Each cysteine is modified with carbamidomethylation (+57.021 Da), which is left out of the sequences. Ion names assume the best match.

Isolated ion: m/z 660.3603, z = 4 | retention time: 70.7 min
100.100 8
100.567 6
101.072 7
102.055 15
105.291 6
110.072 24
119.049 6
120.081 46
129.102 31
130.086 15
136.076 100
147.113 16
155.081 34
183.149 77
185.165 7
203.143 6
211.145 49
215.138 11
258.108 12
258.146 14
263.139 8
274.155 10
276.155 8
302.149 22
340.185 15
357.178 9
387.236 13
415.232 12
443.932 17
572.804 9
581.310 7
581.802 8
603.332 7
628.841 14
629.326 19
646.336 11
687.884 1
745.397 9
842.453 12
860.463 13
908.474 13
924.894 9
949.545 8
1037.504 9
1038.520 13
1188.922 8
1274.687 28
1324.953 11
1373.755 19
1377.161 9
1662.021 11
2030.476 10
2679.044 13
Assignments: 101.07: immonium Q | 102.06: immonium E | 110.07: immonium H | 120.08: immonium F | 129.10: y1-H2O+ | 130.09: y1-NH3+ | 136.08: immonium Y | 147.11: y1+ | 155.08: internal-PG | 183.15: a2+ | 211.15: b2+ | 258.11: internal-QE | 258.15: y2-H2O+ | 263.14: internal-YV | 276.16: y2+ | 302.15: internal-PGF | 340.19: internal-PIE | 357.18: internal-VQE | 387.24: a4+ | 415.23: b4+ | 603.33: b12++ | 629.33: y5-NH3+ | 646.34: y5+ | 745.40: y6+ | 842.45: y23+++ | 908.47: y7+ | 1037.50: y8+ | 1274.69: b13-H2O+ | 1373.76: b14-H2O+
Peptide matches:
#1 IPGFPIVLHGSSSVPIEYVQEIEK (confidence 90%)
Modifications: none; Theoretical neutral mass: 2637.4054 Da; Precursor error: +2.5 ppm; Explained intensity: 75%; Backbone bonds with an ion: 10 of 23; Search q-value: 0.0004; From protein: Class II fructose-1,6-bisphosphate aldolase (fba, A0A0B7GVL6); Protein positions: 226-249; Observed mass: 2637.412 Da; Order not shown by the fragments: G3-F4, P5-S12, S13-I16, Q20-I22

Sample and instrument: The sample: material: cell pellet. Protease for the digest: trypsin. Analysis was carried out on Q Exactive.